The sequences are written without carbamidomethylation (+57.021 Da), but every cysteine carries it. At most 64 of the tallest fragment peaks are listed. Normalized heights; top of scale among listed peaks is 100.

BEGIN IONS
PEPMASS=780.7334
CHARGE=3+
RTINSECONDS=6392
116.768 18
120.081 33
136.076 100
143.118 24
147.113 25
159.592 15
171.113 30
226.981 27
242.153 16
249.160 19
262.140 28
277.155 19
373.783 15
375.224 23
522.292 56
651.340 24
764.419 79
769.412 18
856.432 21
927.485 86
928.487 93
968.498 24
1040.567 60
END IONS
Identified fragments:
y1: 147.113
y2: 262.140
y3: 375.224
y4: 522.292
y5: 651.340
y6: 764.419
y7: 927.485
y8: 1040.567
b2: 171.113
b8: 769.412
a2: 143.118
internal LY-CO: 249.160
internal LY: 277.155
F immonium: 120.081
Y immonium: 136.076
y7 13C: 928.487
Peptide call: AVVGEEALSSEDLLYLEFLDK, 0.99
Mods: none
Formula: C106H166N22O37
Monoisotopic mass: 2339.1784 Da
Explained intensity: 84%
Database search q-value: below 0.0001
Protein match: Vacuolar proton pump subunit B (LOC101244132, A0A3Q7IIS5)
Species: Solanum lycopersicum
Observed mass: 2339.178 Da
Residues the ladder does not order: A1-V2, V3-L8, S9-L13

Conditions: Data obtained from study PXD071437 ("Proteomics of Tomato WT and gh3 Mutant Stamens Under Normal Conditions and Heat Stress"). Source organism: Solanum lycopersicum. Sample details: strain: Micro-Tom; material: stamens from 10 mm floral buds. Proteins were proteolysed with trypsin. Acquired on Q Exactive.